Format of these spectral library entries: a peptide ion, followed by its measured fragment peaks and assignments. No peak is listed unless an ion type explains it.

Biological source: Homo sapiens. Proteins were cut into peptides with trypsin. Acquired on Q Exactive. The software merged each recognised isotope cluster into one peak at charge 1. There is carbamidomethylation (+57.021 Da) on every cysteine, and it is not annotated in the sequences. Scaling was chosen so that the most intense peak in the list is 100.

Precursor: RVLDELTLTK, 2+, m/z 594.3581
> (248.161) 2 "y2"
> (361.243) 2 "y3"
> (462.291) 2 "y4"
> (484.286) 5 "b4"
> (521.297) 1 "b9(2+)"
> (613.328) 6 "b5"
> (698.415) 1 "a6"
> (704.414) 1 "y6"
> (726.413) 5 "b6"
> (809.449) 6 "b7-H2O"
> (827.461) 8 "b7"
> (912.548) 2 "a8"
> (940.545) 4 "b8"
> (1041.592) 1 "b9"
> (1187.696) 100 "precursor"
Estimated confidence: very high

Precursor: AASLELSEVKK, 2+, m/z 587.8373
> (230.112) 11 "b3"
> (257.194) 4 "y2-H2O"
> (275.207) 6 "y2"
> (312.154) 5 "int SLE-H2O"
> (315.199) 6 "a4"
> (330.163) 14 "int SLE"
> (343.197) 9 "b4"
> (374.274) 9 "y3"
> (429.234) 6 "int LSEV"
> (454.230) 5 "b5-H2O"
> (459.207) 5 "int ELSE"
> (472.239) 15 "b5"
> (503.318) 13 "y4"
> (543.313) 6 "y10-H2O(2+)"
> (578.828) 13 "precursor-H2O(2+)"
> (590.350) 48 "y5"
> (703.433) 68 "y6"
> (814.463) 12 "y7-H2O"
> (832.476) 100 "y7"
> (945.556) 28 "y8"
> (1014.584) 12 "y9-H2O"
> (1032.594) 80 "y9"
> (1103.628) 29 "y10"
Estimated confidence: very high